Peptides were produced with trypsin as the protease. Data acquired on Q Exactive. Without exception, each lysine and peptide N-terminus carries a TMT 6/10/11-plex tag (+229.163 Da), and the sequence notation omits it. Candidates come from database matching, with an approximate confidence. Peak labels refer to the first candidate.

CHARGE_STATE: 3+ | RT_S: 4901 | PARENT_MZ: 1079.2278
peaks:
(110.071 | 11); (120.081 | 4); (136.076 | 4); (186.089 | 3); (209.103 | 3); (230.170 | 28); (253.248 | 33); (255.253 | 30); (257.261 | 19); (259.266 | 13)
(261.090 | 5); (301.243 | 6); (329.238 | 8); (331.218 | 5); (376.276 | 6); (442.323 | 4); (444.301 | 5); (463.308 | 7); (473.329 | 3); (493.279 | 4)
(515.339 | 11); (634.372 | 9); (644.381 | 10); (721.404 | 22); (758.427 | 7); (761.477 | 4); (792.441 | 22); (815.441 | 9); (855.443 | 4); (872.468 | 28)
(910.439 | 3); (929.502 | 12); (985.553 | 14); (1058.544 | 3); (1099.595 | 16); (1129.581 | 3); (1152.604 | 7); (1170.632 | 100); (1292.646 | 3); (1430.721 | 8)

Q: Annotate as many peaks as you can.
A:
376.276	y1+
463.308	y2+
634.372	y4+
721.404	y5+
792.441	y6+
929.502	y7+
1058.544	y8+
1129.581	y9+
1292.646	y10+
331.218	b1+
444.301	b2+
515.339	b3+
644.381	b4+
758.427	b5+
815.441	b6+
872.468	b7+
985.553	b8+
1099.595	b9+
1170.632	b10+
1430.721	b12+
855.443	b7-NH3+
186.089	internal-NA
209.103	internal-HA
261.090	internal-ME
110.071	H immonium
136.076	Y immonium
230.170	intact tag

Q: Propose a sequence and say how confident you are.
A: TLAENGGLNAMEIISSLYAEHASGNSK (prob. 99%)

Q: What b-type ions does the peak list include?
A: b1, b2, b3, b4, b5, b6, b7, b8, b9, b10 and b12.

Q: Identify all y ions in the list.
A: y1, y2, y4, y5, y6, y7, y8, y9 and y10.

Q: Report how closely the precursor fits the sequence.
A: The calculated m/z comes out at 1079.2272, for an error of +0.6 ppm.

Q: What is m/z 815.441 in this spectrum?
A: That peak, m/z 815.441, is b6+: the first 6 residues (TLAENG), charge 1+.